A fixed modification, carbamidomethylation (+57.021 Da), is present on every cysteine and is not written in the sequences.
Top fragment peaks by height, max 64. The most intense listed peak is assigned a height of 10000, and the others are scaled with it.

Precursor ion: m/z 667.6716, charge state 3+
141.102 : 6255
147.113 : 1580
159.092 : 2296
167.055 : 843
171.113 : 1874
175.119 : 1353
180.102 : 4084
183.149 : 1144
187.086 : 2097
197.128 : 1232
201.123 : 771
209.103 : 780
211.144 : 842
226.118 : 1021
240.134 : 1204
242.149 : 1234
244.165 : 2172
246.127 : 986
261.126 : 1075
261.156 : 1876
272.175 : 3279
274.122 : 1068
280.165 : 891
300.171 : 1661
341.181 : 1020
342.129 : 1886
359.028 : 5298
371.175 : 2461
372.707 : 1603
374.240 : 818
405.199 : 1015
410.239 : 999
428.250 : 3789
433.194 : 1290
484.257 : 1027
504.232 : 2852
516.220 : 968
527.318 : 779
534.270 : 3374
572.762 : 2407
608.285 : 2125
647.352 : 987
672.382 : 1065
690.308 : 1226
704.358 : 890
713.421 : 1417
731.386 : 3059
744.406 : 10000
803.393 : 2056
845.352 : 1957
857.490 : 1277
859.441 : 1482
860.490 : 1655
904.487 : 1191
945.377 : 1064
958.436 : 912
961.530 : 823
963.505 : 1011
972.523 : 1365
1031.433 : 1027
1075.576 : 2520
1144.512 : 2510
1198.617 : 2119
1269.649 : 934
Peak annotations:
147.113 y1
159.092 immonium W
261.156 y2
272.175 a2
300.171 b2
342.129 int(PED)
371.175 int(PIC)
372.707 y6(2+)
374.240 y3
433.194 int(GTHH)
484.257 int(IPIC)
534.270 y4
572.762 b10(2+)
647.352 y5
744.406 y6
803.393 b7
857.490 y7
972.523 y8
1144.512 b10
1198.617 y10
1269.649 y11
Possible peptides:
* LWGTHHAPEDIPICLNK [near certain, 99%]
Modified residues: only the fixed ones
Mass error: -0.4 ppm
Intensity explained: 40%
Bonds covered: 11 of 16
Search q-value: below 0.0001
Source protein: alcohol dehydrogenase (NADP(+)) (zgc:56622, A0A8P4G0F5)
Taxon: Dicentrarchus labrax
Observed mass: 1999.993 Da
Order taken from the database: L1-W2, G3-H6, P8-E9
Probably mixed in: IM[+15.9949]NTFSVVPSPK (2+, m/z 668.35): y2 244.165, b2 261.126, y4 428.250, y5 527.318, y7 713.421, y8 860.490, y9 961.530, y10 1075.576

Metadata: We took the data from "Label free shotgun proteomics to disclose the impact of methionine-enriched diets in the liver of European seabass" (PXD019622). Taxonomy: Dicentrarchus labrax. Liver protein extracted in urea/thiourea/CHAPS, 2-D cleanup, SP3 preparation, Trypsin/LysC digestion; nanoLC on 50 cm C18 EASY-Spray column coupled to Q Exactive, positive DDA top-10 HCD; TOP3 precursor-intensity label-free quantification. Sample details: material: liver; time: 85 days of feeding. Proteins were proteolysed with trypsin. Instrument used: Q Exactive.